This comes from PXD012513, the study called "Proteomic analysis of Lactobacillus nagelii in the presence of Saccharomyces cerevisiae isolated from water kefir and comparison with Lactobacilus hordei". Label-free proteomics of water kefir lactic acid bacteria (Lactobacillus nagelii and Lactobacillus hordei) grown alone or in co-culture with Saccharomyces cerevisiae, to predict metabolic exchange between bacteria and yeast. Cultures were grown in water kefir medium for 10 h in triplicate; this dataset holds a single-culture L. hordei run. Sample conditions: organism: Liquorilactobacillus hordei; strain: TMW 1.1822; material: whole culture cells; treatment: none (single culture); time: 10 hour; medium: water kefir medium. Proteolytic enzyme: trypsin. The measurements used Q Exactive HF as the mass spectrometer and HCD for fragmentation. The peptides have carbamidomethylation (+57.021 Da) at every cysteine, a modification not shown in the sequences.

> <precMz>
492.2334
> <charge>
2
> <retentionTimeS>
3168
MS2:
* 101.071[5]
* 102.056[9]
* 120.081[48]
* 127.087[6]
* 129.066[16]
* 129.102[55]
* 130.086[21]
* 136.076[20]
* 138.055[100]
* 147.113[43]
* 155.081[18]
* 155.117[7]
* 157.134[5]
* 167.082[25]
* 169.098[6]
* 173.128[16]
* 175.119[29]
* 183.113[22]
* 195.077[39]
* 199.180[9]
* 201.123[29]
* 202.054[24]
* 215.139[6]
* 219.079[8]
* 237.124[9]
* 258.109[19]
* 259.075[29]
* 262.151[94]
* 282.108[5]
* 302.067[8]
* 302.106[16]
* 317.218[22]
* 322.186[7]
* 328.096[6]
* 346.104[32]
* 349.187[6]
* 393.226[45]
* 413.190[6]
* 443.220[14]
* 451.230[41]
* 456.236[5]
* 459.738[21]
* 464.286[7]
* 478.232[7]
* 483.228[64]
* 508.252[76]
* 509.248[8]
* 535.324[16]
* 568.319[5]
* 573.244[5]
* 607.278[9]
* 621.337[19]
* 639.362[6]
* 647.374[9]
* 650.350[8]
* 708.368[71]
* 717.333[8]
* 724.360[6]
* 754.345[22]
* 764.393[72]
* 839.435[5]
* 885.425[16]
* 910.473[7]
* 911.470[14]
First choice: QM(+15.99)SLDAFR, near certain, 99%
Molecular formula: C41H66N12O14S
Monoisotopic mass: 982.4542 Da
Precursor mass error: -2.0 ppm
Backbone bonds with an ion: 6 of 7
Protein match: D-alanine--D-alanine ligase (ddl, A0A3Q8C9A4)
Residues: 283-290
Order taken from the database: Q1-M2
Assigned peaks:
- 101.071: a1
- 120.081: F immonium
- 175.119: y1
- 259.075: b2-NH3
- 322.186: y2
- 346.104: b3-NH3
- 393.226: y3
- 483.228: precursor-H2O++
- 508.252: y4
- 621.337: y5
- 708.368: y6